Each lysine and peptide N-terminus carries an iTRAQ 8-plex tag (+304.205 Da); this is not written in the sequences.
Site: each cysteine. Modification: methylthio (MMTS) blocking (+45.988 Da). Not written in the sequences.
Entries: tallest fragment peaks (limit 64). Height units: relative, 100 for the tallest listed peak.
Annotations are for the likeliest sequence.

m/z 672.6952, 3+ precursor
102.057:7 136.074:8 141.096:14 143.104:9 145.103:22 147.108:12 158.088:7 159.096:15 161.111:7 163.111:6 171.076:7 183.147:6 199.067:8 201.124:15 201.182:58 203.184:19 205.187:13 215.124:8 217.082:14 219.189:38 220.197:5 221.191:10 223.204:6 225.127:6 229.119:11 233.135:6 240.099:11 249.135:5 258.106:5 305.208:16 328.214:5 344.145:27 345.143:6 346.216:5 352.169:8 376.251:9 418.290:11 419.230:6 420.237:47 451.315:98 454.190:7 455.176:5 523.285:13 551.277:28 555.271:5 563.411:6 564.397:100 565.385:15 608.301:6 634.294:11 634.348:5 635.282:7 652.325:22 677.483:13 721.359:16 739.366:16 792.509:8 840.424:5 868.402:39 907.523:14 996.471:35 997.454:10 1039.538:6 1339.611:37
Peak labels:
451.315 → y_1
564.397 → y_2
677.483 → y_3
792.509 → y_4
907.523 → y_5
420.237 → b_1
551.277 → b_2
652.325 → b_3
739.366 → b_4
868.402 → b_5
996.471 → b_6
1339.611 → b_9
721.359 → b_4-H2O
523.285 → a_2
201.124 → int(LD-CO)
217.082 → int(SE)
229.119 → int(LD)
240.099 → int(EQ-H2O)
258.106 → int(EQ)
344.145 → int(LDD)
Best candidate: DMTSEQLDDILK - very strong, 99%
PTMs: only the fixed ones | Share of listed intensity explained: 56% | Cleavages seen: 11 of 11 | Protein match: Sodium/potassium-transporting ATPase subunit alpha-1 (ATP1A1, P05023) | Position in protein: 672-683 | Observed mass: 2015.064 Da

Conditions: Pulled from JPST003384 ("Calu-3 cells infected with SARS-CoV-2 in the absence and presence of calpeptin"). Organism: Homo sapiens. Experimental condition: strain: Calu-3; material: cells. The proteins had been digested by trypsin. Instrument = TripleTOF 5600.